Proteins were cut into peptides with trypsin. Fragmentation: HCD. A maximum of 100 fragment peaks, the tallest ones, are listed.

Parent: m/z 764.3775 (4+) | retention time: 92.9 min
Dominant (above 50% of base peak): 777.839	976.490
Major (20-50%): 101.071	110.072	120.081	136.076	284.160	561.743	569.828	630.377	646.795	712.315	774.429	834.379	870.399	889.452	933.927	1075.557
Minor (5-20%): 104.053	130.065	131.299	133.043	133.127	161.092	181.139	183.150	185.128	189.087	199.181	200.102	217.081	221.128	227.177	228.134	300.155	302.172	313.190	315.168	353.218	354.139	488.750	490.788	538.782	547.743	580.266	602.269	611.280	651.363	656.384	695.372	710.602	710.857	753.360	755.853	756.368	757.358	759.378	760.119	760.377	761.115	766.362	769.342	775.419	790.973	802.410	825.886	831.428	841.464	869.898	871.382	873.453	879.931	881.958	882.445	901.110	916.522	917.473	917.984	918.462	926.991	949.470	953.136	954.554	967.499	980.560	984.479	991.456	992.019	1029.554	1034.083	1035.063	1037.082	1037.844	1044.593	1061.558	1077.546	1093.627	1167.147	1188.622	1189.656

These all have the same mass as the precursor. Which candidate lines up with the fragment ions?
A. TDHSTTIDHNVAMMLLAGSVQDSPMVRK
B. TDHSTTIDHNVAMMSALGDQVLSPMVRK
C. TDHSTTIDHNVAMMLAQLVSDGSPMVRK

Which one? C, TDHSTTIDHNVAMMLAQLVSDGSPMVRK. Matched b and y ions per candidate: 13 for A, 13 for B and 22 for C.

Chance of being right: 99%
What each peak is: y5 630.377, y7 774.429, y8 889.452, y9 976.490, y9++ 488.750, y10 1075.557, y11 1188.622, y16++ 881.958, y17++ 917.473, y25+++ 901.110, b2 217.081, b3 354.139, b8 871.382, b10++ 561.743, b11++ 611.280, b12++ 646.795, b13++ 712.315, b14++ 777.839, b15++ 834.379, b16++ 869.898, b16+++ 580.266, b17++ 933.927, y16-NH3++ 873.453, b11-H2O++ 602.269, a2 189.087, precursor-NH3++++ 760.119, internal LA 185.128, internal AQ 200.102, internal LAQ 313.190, immonium Q 101.071, immonium M 104.053, immonium H 110.072, precursor-NH3++++ iso1 760.377, b16++ iso1 870.399